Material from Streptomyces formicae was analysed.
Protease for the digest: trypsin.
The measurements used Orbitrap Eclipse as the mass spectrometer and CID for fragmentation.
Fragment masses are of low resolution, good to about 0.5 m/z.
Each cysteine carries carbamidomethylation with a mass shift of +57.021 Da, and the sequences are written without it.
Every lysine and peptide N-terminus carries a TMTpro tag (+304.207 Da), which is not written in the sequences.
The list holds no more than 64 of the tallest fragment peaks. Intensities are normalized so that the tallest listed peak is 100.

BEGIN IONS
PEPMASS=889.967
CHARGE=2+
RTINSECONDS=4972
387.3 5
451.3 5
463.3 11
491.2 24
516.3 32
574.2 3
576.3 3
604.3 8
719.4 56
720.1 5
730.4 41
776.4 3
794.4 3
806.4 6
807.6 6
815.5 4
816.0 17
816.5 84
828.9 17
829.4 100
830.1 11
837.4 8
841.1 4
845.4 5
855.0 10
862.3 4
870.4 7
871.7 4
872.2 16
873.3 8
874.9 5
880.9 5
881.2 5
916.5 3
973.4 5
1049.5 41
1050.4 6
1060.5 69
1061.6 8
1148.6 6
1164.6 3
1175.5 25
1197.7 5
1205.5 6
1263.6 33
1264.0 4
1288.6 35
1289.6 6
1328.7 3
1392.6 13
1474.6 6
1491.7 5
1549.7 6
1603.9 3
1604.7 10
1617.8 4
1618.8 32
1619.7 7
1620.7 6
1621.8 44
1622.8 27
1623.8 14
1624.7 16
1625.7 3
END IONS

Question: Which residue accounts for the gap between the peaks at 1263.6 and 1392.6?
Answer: Measured gap 129.0 versus residue mass 129.0: a match to glutamate (E).

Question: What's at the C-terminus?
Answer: Residue: arginine (R).

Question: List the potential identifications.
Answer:
* WIDSGADVDEVLR 99%

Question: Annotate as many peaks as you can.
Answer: y3 387.3, y4 516.3, y6 730.4, y9 973.4, y10 1060.5, y11 1175.5, y12 1288.6, b1 491.2, b2 604.3, b3 719.4, b4 806.4, b7 1049.5, b8 1148.6, b9 1263.6, b10 1392.6, b11 1491.7, b12 1604.7, a1 463.3, a2 576.3, parent-H2O(2+) 880.9, b7 13C 1050.4, y10 13C 1061.6, y12 13C 1289.6